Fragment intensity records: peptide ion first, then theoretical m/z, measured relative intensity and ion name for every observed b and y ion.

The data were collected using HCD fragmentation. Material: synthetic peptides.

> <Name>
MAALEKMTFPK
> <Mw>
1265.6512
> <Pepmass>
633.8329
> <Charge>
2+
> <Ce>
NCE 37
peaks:
* 147.113 -> 30 (y1)
* 203.085 -> 84 (b2)
* 244.166 -> 100 (y2)
* 274.122 -> 79 (b3)
* 376.212 -> 2 (y6^2)
* 387.206 -> 9 (b4)
* 391.234 -> 20 (y3)
* 440.733 -> 2 (y7^2)
* 492.282 -> 13 (y4)
* 497.276 -> 9 (y8^2)
* 516.249 -> 6 (b5)
* 532.794 -> 12 (y9^2)
* 568.313 -> 9 (y10^2)
* 623.322 -> 22 (y5)
* 644.344 -> 6 (b6)
* 751.417 -> 32 (y6)
* 775.384 -> 6 (b7)
* 876.432 -> 6 (b8)
* 880.460 -> 32 (y7)
* 993.544 -> 16 (y8)
* 1023.500 -> 4 (b9)
* 1064.581 -> 17 (y9)
* 1135.618 -> 8 (y10)

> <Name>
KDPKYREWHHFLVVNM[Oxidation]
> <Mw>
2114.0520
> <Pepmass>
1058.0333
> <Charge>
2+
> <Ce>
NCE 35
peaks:
* 166.053 -> 23 (y1)
* 244.129 -> 13 (b2)
* 280.096 -> 66 (y2)
* 341.182 -> 3 (b3)
* 379.165 -> 21 (y3)
* 478.233 -> 10 (y4)
* 620.815 -> 5 (b9^2)
* 689.344 -> 63 (b10^2)
* 738.385 -> 8 (y6)
* 762.878 -> 89 (b11^2)
* 819.420 -> 100 (b12^2)
* 868.955 -> 83 (b13^2)
* 875.444 -> 16 (y7)
* 917.484 -> 8 (b7)
* 918.489 -> 36 (b14^2)
* 936.472 -> 43 (y14^2)
* 975.510 -> 19 (b15^2)
* 1012.503 -> 5 (y8)
* 1103.563 -> 10 (b8)
* 1240.622 -> 16 (b9)
* 1377.681 -> 6 (b10)

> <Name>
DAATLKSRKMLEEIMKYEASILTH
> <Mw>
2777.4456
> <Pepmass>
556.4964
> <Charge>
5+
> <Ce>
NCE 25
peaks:
* 156.077 -> 49 (y1)
* 185.608 -> 12 (y3^2)
* 187.071 -> 47 (b2)
* 242.150 -> 13 (y4^2)
* 257.124 -> 26 (y2)
* 258.108 -> 7 (b3)
* 285.666 -> 12 (y5^2)
* 359.156 -> 5 (b4)
* 370.208 -> 100 (y3)
* 435.901 -> 3 (y11^3)
* 448.915 -> 5 (b12^3)
* 467.237 -> 3 (y8^2)
* 483.293 -> 38 (y4)
* 491.929 -> 8 (b13^3)
* 529.624 -> 5 (b14^3)
* 531.285 -> 8 (y9^2)
* 570.325 -> 39 (y5)
* 573.304 -> 4 (b15^3)
* 596.805 -> 28 (y10^2)
* 608.348 -> 6 (b11^2)
* 641.362 -> 12 (y6)
* 653.347 -> 16 (y11^2)
* 672.869 -> 6 (b12^2)
* 698.036 -> 3 (y17^3)
* 713.371 -> 17 (b18^3)
* 717.869 -> 14 (y12^2)
* 737.050 -> 38 (b19^3)
* 737.390 -> 64 (b13^2)
* 766.061 -> 58 (b20^3)
* 770.404 -> 5 (y7)
* 782.390 -> 3 (y13^2)
* 793.932 -> 11 (b14^2)
* 803.755 -> 6 (b21^3)
* 807.440 -> 4 (y20^3)
* 859.452 -> 10 (b15^2)
* 933.468 -> 3 (y8)

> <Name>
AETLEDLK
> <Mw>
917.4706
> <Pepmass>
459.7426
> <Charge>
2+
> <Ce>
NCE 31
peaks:
* 147.113 -> 19 (y1)
* 201.087 -> 54 (b2)
* 260.197 -> 59 (y2)
* 302.135 -> 8 (b3)
* 309.179 -> 4 (y5^2)
* 375.224 -> 22 (y3)
* 415.219 -> 1 (b4)
* 504.266 -> 38 (y4)
* 617.350 -> 31 (y5)
* 718.398 -> 100 (y6)
* 847.441 -> 9 (y7)

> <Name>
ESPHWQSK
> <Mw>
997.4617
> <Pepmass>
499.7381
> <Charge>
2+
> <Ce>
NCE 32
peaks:
* 147.113 -> 15 (y1)
* 217.082 -> 7 (b2)
* 234.145 -> 26 (y2)
* 314.135 -> 1 (b3)
* 343.174 -> 53 (y5^2)
* 362.203 -> 12 (y3)
* 391.701 -> 100 (y6^2)
* 435.217 -> 10 (y7^2)
* 451.194 -> 4 (b4)
* 548.283 -> 59 (y4)
* 637.273 -> 5 (b5)
* 685.342 -> 32 (y5)
* 782.394 -> 29 (y6)
* 852.363 -> 3 (b7)
* 869.426 -> 1 (y7)

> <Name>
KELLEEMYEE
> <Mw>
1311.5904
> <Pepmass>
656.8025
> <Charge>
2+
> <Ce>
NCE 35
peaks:
* 148.060 -> 100 (y1)
* 258.145 -> 9 (b2)
* 277.103 -> 11 (y2)
* 371.229 -> 10 (b3)
* 440.166 -> 6 (y3)
* 484.313 -> 9 (b4)
* 613.356 -> 15 (b5)
* 742.398 -> 30 (b6)
* 873.439 -> 42 (b7)
* 1036.502 -> 17 (b8)

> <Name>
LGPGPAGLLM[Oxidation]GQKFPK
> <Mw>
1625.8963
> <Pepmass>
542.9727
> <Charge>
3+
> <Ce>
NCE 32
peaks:
* 147.113 -> 24 (y1)
* 171.113 -> 20 (b2)
* 244.166 -> 65 (y2)
* 268.166 -> 4 (b3)
* 325.187 -> 28 (b4)
* 391.234 -> 15 (y3)
* 426.226 -> 7 (y7^2)
* 482.768 -> 6 (y8^2)
* 493.277 -> 20 (b6)
* 519.329 -> 5 (y4)
* 539.310 -> 6 (y9^2)
* 567.821 -> 21 (y10^2)
* 603.339 -> 19 (y11^2)
* 651.866 -> 72 (y12^2)
* 680.376 -> 100 (y13^2)
* 704.409 -> 23 (y6)
* 728.903 -> 34 (y14^2)
* 757.413 -> 54 (y15^2)
* 851.444 -> 11 (y7)
* 964.528 -> 10 (y8)
* 1134.634 -> 4 (y10)

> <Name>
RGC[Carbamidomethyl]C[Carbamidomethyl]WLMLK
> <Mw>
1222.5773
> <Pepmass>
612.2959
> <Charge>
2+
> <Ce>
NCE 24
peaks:
* 147.113 -> 48 (y1)
* 260.197 -> 45 (y2)
* 360.639 -> 3 (b5^2)
* 391.237 -> 20 (y3)
* 417.181 -> 29 (b6^2)
* 482.701 -> 12 (b7^2)
* 539.243 -> 5 (b8^2)
* 720.270 -> 4 (b5)
* 833.355 -> 49 (b6)
* 964.395 -> 100 (b7)
* 1077.479 -> 66 (b8)

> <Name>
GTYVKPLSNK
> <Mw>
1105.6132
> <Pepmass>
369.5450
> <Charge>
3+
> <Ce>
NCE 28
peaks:
* 131.081 -> 30 (y2^2)
* 147.113 -> 42 (y1)
* 159.076 -> 19 (b2)
* 261.156 -> 10 (y2)
* 279.666 -> 12 (y5^2)
* 343.713 -> 20 (y6^2)
* 348.188 -> 20 (y3)
* 393.248 -> 8 (y7^2)
* 421.208 -> 8 (b4)
* 474.779 -> 28 (y8^2)
* 525.303 -> 3 (y9^2)
* 558.325 -> 100 (y5)
* 686.420 -> 34 (y6)
* 785.488 -> 5 (y7)

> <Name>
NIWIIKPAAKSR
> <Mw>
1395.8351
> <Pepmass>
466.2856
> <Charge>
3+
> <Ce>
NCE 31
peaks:
* 175.119 -> 6 (y1)
* 228.134 -> 16 (b2)
* 231.145 -> 1 (y4^2)
* 262.151 -> 2 (y2)
* 315.190 -> 19 (y6^2)
* 379.238 -> 18 (y7^2)
* 390.246 -> 2 (y3)
* 414.214 -> 7 (b3)
* 435.780 -> 13 (y8^2)
* 461.283 -> 4 (y4)
* 492.322 -> 22 (y9^2)
* 527.298 -> 1 (b4)
* 532.320 -> 5 (y5)
* 585.361 -> 75 (y10^2)
* 629.373 -> 100 (y6)
* 757.468 -> 22 (y7)
* 870.552 -> 27 (y8)
* 983.636 -> 2 (y9)

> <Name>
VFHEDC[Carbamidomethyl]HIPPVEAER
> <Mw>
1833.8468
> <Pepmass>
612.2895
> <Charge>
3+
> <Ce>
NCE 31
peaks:
* 175.119 -> 11 (y1)
* 304.162 -> 3 (y2)
* 350.685 -> 20 (y6^2)
* 375.199 -> 5 (y3)
* 384.203 -> 4 (b3)
* 399.211 -> 88 (y7^2)
* 463.185 -> 26 (b7^2)
* 504.241 -> 6 (y4)
* 519.727 -> 5 (b8^2)
* 568.253 -> 3 (b9^2)
* 603.310 -> 10 (y5)
* 604.298 -> 3 (y10^2)
* 628.273 -> 6 (b5)
* 700.362 -> 33 (y6)
* 788.303 -> 13 (b6)
* 794.862 -> 6 (y13^2)
* 797.415 -> 100 (y7)
* 910.499 -> 3 (y8)
* 925.362 -> 27 (b7)
* 1038.446 -> 9 (b8)

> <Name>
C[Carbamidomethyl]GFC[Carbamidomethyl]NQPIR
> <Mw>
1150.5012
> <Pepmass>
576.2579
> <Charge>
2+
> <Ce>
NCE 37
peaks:
* 175.119 -> 81 (y1)
* 218.059 -> 59 (b2)
* 288.203 -> 25 (y2)
* 365.128 -> 38 (b3)
* 385.256 -> 72 (y3)
* 513.314 -> 21 (y4)
* 525.158 -> 6 (b4)
* 627.357 -> 48 (y5)
* 787.388 -> 100 (y6)
* 934.456 -> 40 (y7)
* 991.478 -> 40 (y8)

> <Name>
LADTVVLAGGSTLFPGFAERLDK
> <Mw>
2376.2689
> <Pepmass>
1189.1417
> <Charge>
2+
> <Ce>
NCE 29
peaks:
* 300.155 -> 11 (b3)
* 401.203 -> 16 (b4)
* 500.271 -> 48 (b5)
* 599.340 -> 60 (b6)
* 712.424 -> 23 (b7)
* 731.405 -> 14 (y6)
* 783.461 -> 15 (b8)
* 889.975 -> 16 (y17^2)
* 897.504 -> 8 (b10)
* 939.510 -> 13 (y18^2)
* 1032.547 -> 100 (y9)
* 1039.568 -> 15 (y20^2)
* 1179.616 -> 42 (y10)
* 1292.700 -> 16 (y11)
* 1393.747 -> 18 (y12)
* 1480.779 -> 15 (y13)
* 1537.801 -> 25 (y14)
* 1594.822 -> 92 (y15)
* 1665.859 -> 74 (y16)
* 1778.944 -> 37 (y17)
* 1878.012 -> 14 (y18)